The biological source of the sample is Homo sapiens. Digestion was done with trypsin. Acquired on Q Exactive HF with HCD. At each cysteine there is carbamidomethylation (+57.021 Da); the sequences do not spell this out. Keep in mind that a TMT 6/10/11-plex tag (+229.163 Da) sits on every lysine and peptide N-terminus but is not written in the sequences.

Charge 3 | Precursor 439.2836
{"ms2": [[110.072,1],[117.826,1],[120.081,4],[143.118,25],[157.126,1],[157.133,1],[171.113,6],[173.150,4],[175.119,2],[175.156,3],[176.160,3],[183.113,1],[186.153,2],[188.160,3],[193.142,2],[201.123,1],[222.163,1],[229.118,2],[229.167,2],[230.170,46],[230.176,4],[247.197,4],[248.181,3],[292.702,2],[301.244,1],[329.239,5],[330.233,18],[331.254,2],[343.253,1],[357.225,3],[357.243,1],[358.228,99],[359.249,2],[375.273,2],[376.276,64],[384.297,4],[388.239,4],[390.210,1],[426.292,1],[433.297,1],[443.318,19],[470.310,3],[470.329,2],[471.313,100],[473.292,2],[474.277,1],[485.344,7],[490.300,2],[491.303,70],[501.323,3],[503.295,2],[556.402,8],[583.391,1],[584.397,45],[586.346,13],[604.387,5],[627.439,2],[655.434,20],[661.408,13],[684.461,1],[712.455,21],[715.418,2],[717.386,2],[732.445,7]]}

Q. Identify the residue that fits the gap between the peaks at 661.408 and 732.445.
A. For a gap of 71.037, the match is alanine (A), with residue mass 71.037.

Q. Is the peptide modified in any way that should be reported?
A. The answer is no.

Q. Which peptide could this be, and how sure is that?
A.
  QLLAGLDK, probability 0.99

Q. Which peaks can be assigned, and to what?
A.
m/z 143.118: internal-GL-CO
m/z 171.113: internal-GL
m/z 201.123: internal-LD-CO
m/z 229.118: internal-LD
m/z 230.170: tag ion
m/z 330.233: a1
m/z 358.228: b1
m/z 359.249: y1-NH3
m/z 376.276: y1
m/z 443.318: a2
m/z 471.313: b2
m/z 473.292: y2-H2O
m/z 474.277: y2-NH3
m/z 491.303: y2
m/z 556.402: a3
m/z 584.397: b3
m/z 604.387: y3
m/z 627.439: a4
m/z 655.434: b4
m/z 661.408: y4
m/z 684.461: a5
m/z 712.455: b5
m/z 715.418: y5-NH3
m/z 732.445: y5

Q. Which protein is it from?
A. Periplakin (PPL, O60437), residues 506 to 513.

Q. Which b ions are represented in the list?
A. b1, b2, b3, b4 and b5.

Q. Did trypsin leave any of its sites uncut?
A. It has none.